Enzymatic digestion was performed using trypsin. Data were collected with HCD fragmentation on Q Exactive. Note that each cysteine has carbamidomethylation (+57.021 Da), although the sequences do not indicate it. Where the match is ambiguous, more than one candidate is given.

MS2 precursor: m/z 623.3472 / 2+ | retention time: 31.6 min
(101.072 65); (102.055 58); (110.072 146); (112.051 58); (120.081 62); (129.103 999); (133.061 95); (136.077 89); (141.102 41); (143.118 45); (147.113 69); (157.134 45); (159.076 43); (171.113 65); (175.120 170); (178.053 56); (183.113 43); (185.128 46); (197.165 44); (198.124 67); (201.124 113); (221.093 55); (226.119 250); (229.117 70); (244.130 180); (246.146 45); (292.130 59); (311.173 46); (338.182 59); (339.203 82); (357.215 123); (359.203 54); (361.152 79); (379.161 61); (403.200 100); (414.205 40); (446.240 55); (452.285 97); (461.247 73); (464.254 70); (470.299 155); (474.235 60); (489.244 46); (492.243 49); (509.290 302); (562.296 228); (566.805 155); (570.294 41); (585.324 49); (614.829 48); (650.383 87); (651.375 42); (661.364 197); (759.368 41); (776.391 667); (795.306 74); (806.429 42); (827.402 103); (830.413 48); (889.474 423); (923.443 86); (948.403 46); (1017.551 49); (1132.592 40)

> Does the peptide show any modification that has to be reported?
No.

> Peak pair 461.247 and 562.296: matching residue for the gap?
Taking the difference yields 101.049, in agreement with threonine (T), residue mass 101.048.

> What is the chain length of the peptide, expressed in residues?
It has 11 residues.

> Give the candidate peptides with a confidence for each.
IDKLDVTSQAR (prob. 99%)

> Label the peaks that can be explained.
{"101.072": "immonium Q", "175.120": "y1", "201.124": "a2", "229.117": "b2", "244.130": "DK internal", "339.203": "b3-H2O", "357.215": "b3", "452.285": "b4-H2O", "461.247": "y4", "470.299": "b4", "509.290": "y9++", "562.296": "y5", "566.805": "y10++", "585.324": "b5", "614.829": "p-NH3++", "661.364": "y6", "759.368": "y7-NH3", "776.391": "y7", "889.474": "y8", "1132.592": "y10"}